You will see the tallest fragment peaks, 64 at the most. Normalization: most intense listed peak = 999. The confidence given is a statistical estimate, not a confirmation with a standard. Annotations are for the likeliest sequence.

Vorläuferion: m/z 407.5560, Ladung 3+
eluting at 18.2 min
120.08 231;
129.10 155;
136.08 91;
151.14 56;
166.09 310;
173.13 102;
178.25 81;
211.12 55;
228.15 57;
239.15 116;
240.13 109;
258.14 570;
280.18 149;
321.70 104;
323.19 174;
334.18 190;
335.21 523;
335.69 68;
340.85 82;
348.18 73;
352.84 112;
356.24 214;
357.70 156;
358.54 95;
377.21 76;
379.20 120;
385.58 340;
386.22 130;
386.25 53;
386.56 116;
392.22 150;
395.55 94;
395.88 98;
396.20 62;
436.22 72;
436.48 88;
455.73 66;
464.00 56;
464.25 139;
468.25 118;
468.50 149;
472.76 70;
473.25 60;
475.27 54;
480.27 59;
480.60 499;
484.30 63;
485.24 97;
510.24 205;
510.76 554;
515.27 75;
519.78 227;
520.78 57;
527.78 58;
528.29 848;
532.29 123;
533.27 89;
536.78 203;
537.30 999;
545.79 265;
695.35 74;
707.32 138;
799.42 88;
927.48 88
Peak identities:
y_1 +F	166.09
b_2 +AR	228.15
b_3 +K	356.24
b_4 +Q	484.30
b_5 2+ +W	335.69
b_6 +E	799.42
b_7 +Q	927.48
b_7 2+	464.25
b_8 2+ +K	528.29
y_4-H2O	533.27
b_2-NH3	211.12
b_7-NH3 2+	455.73
b_8-NH3 2+	519.78
Imm-F	120.08
What it could be: {"ARKQWEQKF": "99%"}
Modifications: none
Elemental formula: C56H85N17O14
Theoretical neutral mass: 1219.6462 Da
Precursor error: -0.0 ppm
Backbone bonds with an ion: 7 of 8
Source protein: Nuclear receptor corepressor 2 (NCOR2, Q9Y618)
Residues: 290-298
Species: Homo sapiens
Observed mass: 1219.646 Da
Residues the ladder does not order: A1-R2

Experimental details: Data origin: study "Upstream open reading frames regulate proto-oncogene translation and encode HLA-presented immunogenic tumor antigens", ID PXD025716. organism=Homo sapiens. Sample conditions: material: CD34-enriched hematopoietic progenitor cells from mobilized blood; clinical group: benign (no hematological malignancy); extract: HLA class I peptides (W6/32 immunoaffinity); method: nano-LC-MS/MS, Orbitrap Fusion Lumos, CID, positive. These are peptides measured without any protease digest. Tandem mass spectra were obtained by CID.